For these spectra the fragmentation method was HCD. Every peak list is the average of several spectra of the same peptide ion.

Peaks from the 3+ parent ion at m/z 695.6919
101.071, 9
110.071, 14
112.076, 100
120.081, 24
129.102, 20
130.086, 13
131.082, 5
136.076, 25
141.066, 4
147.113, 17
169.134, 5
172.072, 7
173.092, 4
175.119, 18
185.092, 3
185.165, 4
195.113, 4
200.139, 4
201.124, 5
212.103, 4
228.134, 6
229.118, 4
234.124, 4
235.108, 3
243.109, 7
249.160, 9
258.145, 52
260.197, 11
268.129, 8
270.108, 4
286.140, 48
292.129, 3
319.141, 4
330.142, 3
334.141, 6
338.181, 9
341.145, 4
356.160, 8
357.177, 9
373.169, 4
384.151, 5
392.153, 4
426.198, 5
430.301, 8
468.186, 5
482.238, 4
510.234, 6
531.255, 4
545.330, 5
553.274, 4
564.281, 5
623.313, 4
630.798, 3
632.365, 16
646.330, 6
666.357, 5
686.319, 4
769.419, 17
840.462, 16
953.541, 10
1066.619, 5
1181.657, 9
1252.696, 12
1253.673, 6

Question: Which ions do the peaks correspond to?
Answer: 110.071 imm. H, 120.081 imm. F, 129.102 a1, 130.086 y1-NH3, 147.113 y1, 172.072 GN internal, 201.124 DL-CO internal, 229.118 DL internal, 243.109 AGN internal, 258.145 a2, 260.197 y2, 268.129 b2-H2O, 286.140 b2, 319.141 GNF internal, 330.142 SAGN internal, 334.141 FAD internal, 357.177 b3, 373.169 SDGL internal, 426.198 b4-H2O, 430.301 y4, 510.234 b10++, 545.330 y5, 623.313 b12++, 632.365 y6, 686.319 b7, 769.419 y7, 840.462 y8, 953.541 y9, 1066.619 y10, 1181.657 y11, 1252.696 y12

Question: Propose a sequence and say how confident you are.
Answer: K[Formyl]EASAGNFADLLAHSDGLIK (95%)

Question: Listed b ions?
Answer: b2, b3, b7, b10 and b12.

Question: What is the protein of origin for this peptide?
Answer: Glutaredoxin 2 (grxB, P0AC59), residues 126 to 145.

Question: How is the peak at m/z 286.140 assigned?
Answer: The signal at m/z 286.140 is annotated b2: the first 2 residues (KE), charge 1+.